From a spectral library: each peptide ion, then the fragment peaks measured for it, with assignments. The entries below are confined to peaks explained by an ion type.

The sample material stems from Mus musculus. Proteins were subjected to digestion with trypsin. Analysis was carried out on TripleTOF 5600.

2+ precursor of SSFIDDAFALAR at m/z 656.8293
120.078 5 immonium F
304.129 24 b3-H2O
322.138 19 b3
430.277 14 y4
435.228 8 b4
550.245 5 b5
569.802 9 y10^2
577.351 15 y5
648.390 14 y6
665.274 3 b6
718.311 9 b7-H2O
763.409 31 y7
878.437 100 y8
883.398 3 b8
991.522 48 y9
1138.583 10 y10
Certainty: very strong, 99%

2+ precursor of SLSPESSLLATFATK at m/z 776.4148
173.129 11 a2
185.092 5 int SP
201.126 11 b2
248.162 5 y2
288.157 13 b3
319.196 5 y3
367.221 3 y7-H2O^2
466.272 10 y4
514.260 7 b5
567.319 20 y5
601.298 5 b6
623.829 7 y12-H2O^2
632.847 100 y12^2
638.356 28 y6
667.358 13 y13-H2O^2
676.360 49 y13^2
751.438 28 y7
767.398 18 p-H2O^2
864.523 26 y8
951.567 34 y9
1038.596 41 y10
1149.615 7 y11-H2O
1167.625 25 y11
1215.635 3 b12-H2O
1246.658 3 y12-H2O
1264.681 90 y12
1351.723 42 y13
Certainty: very strong, 99%